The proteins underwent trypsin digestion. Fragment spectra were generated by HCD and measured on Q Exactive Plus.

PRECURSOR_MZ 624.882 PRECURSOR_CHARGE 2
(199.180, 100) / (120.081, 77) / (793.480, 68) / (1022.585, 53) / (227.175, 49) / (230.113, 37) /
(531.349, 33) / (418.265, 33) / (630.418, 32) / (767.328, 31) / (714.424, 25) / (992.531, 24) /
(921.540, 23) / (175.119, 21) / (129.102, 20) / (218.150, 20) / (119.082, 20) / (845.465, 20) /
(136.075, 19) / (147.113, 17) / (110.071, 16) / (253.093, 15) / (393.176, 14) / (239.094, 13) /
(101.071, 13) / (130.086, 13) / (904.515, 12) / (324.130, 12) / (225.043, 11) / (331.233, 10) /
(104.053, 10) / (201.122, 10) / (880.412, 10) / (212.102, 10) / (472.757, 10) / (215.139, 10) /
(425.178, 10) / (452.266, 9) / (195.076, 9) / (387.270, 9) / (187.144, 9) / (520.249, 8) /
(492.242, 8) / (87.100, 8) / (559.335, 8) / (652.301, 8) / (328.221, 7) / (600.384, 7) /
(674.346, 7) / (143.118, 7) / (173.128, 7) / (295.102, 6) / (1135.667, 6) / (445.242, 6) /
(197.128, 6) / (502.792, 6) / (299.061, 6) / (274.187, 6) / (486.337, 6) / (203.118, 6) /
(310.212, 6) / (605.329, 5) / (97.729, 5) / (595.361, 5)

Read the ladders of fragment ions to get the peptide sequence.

Precursor at m/z 624.882 and 2+, hence neutral mass 1247.749 Da.

y-ion series, C-terminus onward, starting at 19.018 (water plus a proton):
y1 147.113: +128.095 = K
y2 218.150: +71.037 = A
y3 331.233: +113.083 = L/I
y4 418.265: +87.032 = S
y5 531.349: +113.084 = L/I
y6 630.418: +99.069 = V
y7 793.480: +163.062 = Y
y8 921.540: +128.060 = Q
y9 1022.585: +101.045 = T
y10 1135.667: +113.082 = L/I
Remainder from the last y ion to MH+: 113.09 = L/I

The b series is read from the N-terminus and starts from a proton (1.007):
b2 227.175: +226.168 = possibly L/I + L/I
b3 328.221: +101.046 = T

The spectrum is assigned to LLTQYVLSLAK, calculated mass 1247.749 Da. Caveat: nothing in these steps tells L from I.

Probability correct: 99%
Annotation:
ion	m/z
immonium Q	101.071
y1-H2O	129.102
y1-NH3	130.086
immonium Y	136.075
y1	147.113
internal LT-CO	187.144
internal LT-H2O	197.128
a2	199.180
y2-NH3	201.122
internal TQ-H2O	212.102
internal LT	215.139
y2	218.150
b2	227.175
internal TQ	230.113
b3-H2O	310.212
b3	328.221
y3	331.233
internal TQY	393.176
y4	418.265
y8-H2O++	452.266
internal TQYV	492.242
y9-H2O++	502.792
y5	531.349
y10-H2O++	559.335
y6	630.418
y7	793.480
y8-NH3	904.515
y8	921.540
y9	1022.585
y10	1135.667
Probably mixed in: DHATLNDIFMNNVIVR, 3+, precursor 624.65. Ions: y1 175.119, b2 253.093, y2 274.187, b3 324.130, y3 387.270, b4 425.178, y4 486.337, y5 600.384, b6 652.301, y6 714.424, b7 767.328, y7 845.465, b8 880.412, y8 992.531